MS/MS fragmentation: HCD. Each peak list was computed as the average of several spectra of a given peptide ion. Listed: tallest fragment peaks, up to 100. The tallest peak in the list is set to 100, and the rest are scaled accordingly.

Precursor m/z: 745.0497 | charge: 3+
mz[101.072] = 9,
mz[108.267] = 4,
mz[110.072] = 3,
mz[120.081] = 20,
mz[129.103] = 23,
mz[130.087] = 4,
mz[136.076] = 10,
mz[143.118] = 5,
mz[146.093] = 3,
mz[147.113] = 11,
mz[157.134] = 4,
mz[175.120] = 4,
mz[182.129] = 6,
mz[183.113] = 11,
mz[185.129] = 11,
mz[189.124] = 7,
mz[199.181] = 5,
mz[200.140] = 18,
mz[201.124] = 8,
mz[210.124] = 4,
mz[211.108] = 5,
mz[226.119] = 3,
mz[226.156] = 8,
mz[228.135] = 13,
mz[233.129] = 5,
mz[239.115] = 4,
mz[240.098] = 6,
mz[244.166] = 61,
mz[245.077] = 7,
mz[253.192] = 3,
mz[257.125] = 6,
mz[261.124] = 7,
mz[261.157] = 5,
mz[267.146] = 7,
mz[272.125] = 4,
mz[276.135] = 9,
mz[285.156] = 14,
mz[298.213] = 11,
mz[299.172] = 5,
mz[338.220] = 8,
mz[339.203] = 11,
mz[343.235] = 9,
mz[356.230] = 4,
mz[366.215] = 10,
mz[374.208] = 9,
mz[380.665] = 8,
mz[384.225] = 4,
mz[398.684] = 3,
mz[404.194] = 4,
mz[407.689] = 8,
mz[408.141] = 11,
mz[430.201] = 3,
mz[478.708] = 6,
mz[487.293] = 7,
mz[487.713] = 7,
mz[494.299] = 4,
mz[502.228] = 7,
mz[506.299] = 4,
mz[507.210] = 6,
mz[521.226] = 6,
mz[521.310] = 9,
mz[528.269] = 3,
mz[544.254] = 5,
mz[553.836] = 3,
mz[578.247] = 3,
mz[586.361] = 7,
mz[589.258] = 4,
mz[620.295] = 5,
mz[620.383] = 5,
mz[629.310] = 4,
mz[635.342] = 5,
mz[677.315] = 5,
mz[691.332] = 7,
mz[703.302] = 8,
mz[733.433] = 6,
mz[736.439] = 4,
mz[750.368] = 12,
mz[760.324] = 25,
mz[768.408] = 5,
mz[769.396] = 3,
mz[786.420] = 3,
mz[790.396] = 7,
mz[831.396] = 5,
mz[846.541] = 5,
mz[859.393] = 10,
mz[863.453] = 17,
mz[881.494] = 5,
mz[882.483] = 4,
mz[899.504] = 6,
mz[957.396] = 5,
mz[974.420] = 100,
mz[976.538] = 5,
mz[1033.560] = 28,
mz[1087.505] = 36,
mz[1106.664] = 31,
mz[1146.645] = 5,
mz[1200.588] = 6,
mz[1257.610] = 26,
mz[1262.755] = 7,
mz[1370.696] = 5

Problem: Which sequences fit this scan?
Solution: RSEESNGVDLLGIIDEYVPK
Certainty: 99%

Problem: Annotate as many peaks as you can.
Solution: 147.113 is y(1), 244.166 is y(2), 343.235 is y(3), 506.299 is y(4), 635.342 is y(5), 750.368 is y(6), 863.453 is y(7), 976.538 is y(8), 1033.560 is y(9), 1146.645 is y(10), 502.228 is b(4), 589.258 is b(5), 703.302 is b(6), 760.324 is b(7), 380.665 is b(7)^2+, 859.393 is b(8), 430.201 is b(8)^2+, 974.420 is b(9), 487.713 is b(9)^2+, 1087.505 is b(10), 544.254 is b(10)^2+, 1200.588 is b(11), 1257.610 is b(12), 629.310 is b(12)^2+, 1370.696 is b(13), 129.103 is y(1)-H2O, 130.087 is y(1)-NH3, 226.156 is y(2)-H2O, 957.396 is b(9)-NH3, 478.708 is b(9)-H2O^2+, 831.396 is a(8), 245.077 is DE internal, 272.125 is GVD internal, 408.141 is DEY internal, 507.210 is DEYV internal, 521.226 is IDEY internal, 136.076 is imm Y

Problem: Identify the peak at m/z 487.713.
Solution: m/z: 487.713 | Ion: b(9)^2+ | Description: the first 9 residues (RSEESNGVD), charge 2+

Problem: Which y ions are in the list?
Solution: y1, y2, y3, y4, y5, y6, y7, y8, y9 and y10.

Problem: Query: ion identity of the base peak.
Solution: The peak at m/z 974.420 is the ion b(9), which here means the first 9 residues (RSEESNGVD), charge 1+.